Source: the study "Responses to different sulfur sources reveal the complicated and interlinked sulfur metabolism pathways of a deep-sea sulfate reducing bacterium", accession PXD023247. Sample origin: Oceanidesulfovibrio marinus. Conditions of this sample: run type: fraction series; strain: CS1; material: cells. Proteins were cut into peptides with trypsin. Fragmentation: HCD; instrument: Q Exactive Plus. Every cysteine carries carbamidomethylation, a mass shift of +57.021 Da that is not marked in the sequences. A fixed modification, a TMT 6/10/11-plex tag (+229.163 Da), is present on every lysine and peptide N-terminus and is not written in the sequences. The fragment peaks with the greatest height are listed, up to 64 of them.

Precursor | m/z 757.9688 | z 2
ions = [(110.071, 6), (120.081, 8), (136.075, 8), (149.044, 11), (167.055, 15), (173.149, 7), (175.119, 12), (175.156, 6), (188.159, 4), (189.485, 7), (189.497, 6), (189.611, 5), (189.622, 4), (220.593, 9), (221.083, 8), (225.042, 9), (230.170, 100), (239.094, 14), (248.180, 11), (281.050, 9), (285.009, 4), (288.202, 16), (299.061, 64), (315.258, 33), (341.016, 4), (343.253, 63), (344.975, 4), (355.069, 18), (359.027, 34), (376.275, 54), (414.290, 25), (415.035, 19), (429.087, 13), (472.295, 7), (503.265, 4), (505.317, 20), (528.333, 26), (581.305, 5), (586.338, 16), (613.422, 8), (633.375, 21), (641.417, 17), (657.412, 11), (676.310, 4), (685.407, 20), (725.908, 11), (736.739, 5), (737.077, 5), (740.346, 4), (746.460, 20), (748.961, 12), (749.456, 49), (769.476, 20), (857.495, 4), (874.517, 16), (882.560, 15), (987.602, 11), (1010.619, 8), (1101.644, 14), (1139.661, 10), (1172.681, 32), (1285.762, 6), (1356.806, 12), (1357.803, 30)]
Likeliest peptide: IANLQLQEK (99%)
Modified residues: only the fixed ones | Monoisotopic mass: 1513.9234 Da | Precursor error: -0.2 ppm | Order not fixed by the main ion series: none
Ion assignments: y(1) (376.275); y(2) (505.317); y(3) (633.375); y(4) (746.460); y(5) (874.517); y(6) (987.602); y(7) (1101.644); y(8) (1172.681); b(1) (343.253); b(2) (414.290); b(3) (528.333); b(4) (641.417); b(5) (769.476); b(6) (882.560); b(7) (1010.619); b(8) (1139.661); y(5)-17 (857.495); a(1) (315.258); a(4) (613.422); precursor-18^2+ (748.961); precursor-17^2+ (749.456); whole tag (230.170)